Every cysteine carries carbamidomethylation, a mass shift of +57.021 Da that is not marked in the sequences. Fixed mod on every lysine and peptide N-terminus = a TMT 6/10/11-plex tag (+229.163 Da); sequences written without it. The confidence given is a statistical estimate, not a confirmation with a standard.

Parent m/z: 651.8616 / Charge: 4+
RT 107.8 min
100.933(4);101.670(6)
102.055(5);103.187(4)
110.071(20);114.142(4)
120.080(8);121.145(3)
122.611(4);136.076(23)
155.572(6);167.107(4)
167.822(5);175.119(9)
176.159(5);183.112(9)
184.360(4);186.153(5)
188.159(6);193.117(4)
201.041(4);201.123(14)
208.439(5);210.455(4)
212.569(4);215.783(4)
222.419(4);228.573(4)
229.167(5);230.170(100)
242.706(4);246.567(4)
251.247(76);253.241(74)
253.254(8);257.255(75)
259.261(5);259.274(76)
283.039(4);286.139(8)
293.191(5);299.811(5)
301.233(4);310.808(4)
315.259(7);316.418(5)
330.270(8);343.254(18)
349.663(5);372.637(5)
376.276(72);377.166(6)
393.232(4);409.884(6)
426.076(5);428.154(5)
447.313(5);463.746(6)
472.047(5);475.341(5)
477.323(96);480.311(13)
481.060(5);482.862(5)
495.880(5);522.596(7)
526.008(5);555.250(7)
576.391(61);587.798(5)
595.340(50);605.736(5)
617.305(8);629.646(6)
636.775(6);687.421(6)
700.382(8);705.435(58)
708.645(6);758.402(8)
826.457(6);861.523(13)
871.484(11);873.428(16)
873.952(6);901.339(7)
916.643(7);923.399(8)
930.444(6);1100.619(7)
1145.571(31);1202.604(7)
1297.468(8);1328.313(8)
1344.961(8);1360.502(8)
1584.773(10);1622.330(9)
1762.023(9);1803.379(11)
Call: LHDYDGNNKLDGVEVTK, near certain
PTMs: only the fixed ones | Elemental formula: C106[13C]12H189N26[15N]3O36 | Theoretical neutral mass: 2603.4164 Da | Precursor error: +0.4 ppm | Cleavages seen: 11 of 16 | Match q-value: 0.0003 | From protein: Multiple coagulation factor deficiency protein 2 (MGAL_10B026865, A0A8B6D0Z0)
Fragment matches:
376.276,y1
477.323,y2
576.391,y3
705.435,y4
861.523,y6
343.254,b1
480.311,b2
595.340,b3
758.402,b4
873.428,b5
930.444,b6
687.421,y4-H2O
315.259,a1
286.139,internal LDG
102.055,imm(E)
110.071,imm(H)
136.076,imm(Y)
230.170,intact tag

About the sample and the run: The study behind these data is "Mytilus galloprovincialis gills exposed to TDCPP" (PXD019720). Species sampled: Mytilus galloprovincialis. Recorded for this sample: run type: fraction series; material: gills; mixed conditions: control, solvent control (acetone) and TDCPP 10 µg/L at 7 and 28 days; extract: high pH reversed-phase peptide fraction; fraction: fraction 4. Proteins were digested with trypsin. Mass spectrometer used: LTQ Orbitrap Elite.